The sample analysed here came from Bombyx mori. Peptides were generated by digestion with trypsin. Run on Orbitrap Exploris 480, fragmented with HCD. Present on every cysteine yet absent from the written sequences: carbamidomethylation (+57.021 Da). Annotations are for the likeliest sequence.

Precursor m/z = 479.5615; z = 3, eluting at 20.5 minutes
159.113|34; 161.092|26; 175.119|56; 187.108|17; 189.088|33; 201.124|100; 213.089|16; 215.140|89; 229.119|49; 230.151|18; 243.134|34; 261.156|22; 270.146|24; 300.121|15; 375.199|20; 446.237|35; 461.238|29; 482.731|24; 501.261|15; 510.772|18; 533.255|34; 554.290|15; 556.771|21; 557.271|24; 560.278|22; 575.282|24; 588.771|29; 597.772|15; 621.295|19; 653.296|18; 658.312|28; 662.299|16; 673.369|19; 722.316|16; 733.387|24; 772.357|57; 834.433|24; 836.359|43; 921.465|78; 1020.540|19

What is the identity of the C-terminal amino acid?
That is arginine (R).

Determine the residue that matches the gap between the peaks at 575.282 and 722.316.
Subtraction gives 147.034, which matches the residue mass of methionine (M) with oxidation (147.035).

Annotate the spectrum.
175.119 [y1], 375.199 [y3], 446.237 [y4], 575.282 [y5], 722.316 [y6], 836.359 [y7], 482.731 [y8++], 533.255 [y9++], 597.772 [y10++], 662.299 [y11++], 243.134 [b2], 557.271 [y5-H2O], 772.357 [y7-CH4SO], 588.771 [y10-H2O++], 653.296 [y11-H2O++], 215.140 [a2]

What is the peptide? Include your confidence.
LEETKNM[+15.9949]EAAER 99%
Likely also present: VETSVSTTNKENK (3+, m/z 479.58): 229.119 [b2], 261.156 [y2], 733.387 [y6], 834.433 [y7], 921.465 [y8], 1020.540 [y9]